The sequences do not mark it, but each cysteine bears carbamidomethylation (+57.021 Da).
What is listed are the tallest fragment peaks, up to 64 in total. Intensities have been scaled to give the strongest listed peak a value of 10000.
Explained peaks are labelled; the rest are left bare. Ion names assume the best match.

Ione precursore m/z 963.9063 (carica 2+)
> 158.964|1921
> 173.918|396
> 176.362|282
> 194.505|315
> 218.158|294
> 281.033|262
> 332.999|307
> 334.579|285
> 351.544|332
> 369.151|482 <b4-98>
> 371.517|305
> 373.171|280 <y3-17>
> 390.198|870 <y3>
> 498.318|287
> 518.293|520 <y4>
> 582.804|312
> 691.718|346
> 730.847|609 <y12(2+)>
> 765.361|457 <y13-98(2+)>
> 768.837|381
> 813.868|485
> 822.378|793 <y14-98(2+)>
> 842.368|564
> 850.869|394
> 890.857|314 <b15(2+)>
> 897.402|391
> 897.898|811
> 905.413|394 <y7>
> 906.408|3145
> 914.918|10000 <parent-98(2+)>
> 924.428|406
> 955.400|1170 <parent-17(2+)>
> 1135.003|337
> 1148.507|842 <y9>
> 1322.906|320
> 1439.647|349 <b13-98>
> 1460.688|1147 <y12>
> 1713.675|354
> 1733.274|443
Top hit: ANNS[+79.9663]PSKNEEEEKNEK
Posterior probability: 99%
PTMs: phosphorylation on S4
Molecular formula: C73H120N23O36P
Theoretical neutral mass: 1925.8004 Da
Precursor error: -1.2 ppm
Bond coverage: 6 of 15
Order taken from the database: A1-S4, P5-K7, N8-E9, N14-E15

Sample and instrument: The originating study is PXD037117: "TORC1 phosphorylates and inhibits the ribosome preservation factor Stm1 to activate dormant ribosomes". The study's record names Saccharomyces cerevisiae and Homo sapiens. The sample: extract: phosphopeptides (Fe(III)-IMAC enrichment). Acquired on Orbitrap Fusion Lumos.